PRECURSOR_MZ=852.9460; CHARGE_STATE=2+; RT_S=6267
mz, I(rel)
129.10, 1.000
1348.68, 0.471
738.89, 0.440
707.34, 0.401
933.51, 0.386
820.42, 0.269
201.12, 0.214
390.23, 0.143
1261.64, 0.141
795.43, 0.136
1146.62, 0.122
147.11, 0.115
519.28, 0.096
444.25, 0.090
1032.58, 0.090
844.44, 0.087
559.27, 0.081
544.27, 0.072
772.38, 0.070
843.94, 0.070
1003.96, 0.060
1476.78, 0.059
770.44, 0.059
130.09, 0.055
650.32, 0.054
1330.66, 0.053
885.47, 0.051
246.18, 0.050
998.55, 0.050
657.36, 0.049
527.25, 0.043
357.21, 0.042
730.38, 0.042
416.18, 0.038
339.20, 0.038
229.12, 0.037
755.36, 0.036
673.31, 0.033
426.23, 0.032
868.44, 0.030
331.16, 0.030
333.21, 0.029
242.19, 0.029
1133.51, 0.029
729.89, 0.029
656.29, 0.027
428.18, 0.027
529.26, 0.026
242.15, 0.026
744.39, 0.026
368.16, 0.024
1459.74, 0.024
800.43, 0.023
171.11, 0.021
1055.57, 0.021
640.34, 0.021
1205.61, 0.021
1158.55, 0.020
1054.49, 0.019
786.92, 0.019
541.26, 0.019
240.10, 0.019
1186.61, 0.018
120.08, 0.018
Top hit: DIKSDNVLLGMEGSVK
Conf.: almost certain
Competing matches: nothing close
PTMs: none; Elemental formula: C72H125N19O26S; Monoisotopic mass: 1703.8764 Da; Precursor mass error: +0.6 ppm; Matched intensity: 90%; Cleavages seen: 15 of 15
Ions assigned:
147.11 → y1
246.18 → y2
333.21 → y3
390.23 → y4
519.28 → y5
650.32 → y6
707.34 → y7
820.42 → y8
933.51 → y9
1032.58 → y10
1146.62 → y11
1261.64 → y12
1348.68 → y13
1476.78 → y14
738.89 → y14²⁺
795.43 → y15²⁺
229.12 → b2
357.21 → b3
444.25 → b4
559.27 → b5
673.31 → b6
772.38 → b7
885.47 → b8
998.55 → b9
1055.57 → b10
1186.61 → b11
129.10 → y1-H2O
130.09 → y1-NH3
1330.66 → y13-H2O
729.89 → y14-H2O²⁺
730.38 → y14-NH3²⁺
786.92 → y15-NH3²⁺
339.20 → b3-H2O
426.23 → b4-H2O
541.26 → b5-H2O
656.29 → b6-NH3
755.36 → b7-NH3
868.44 → b8-NH3
201.12 → a2
843.94 → precursor-H2O²⁺
844.44 → precursor-NH3²⁺
171.11 → int LG
242.19 → int IK
331.16 → int KSD
416.18 → int SDNV

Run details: The study's record names Homo sapiens and Mus musculus. The peptides come from proteins digested with trypsin. The spectra were recorded on Q Exactive.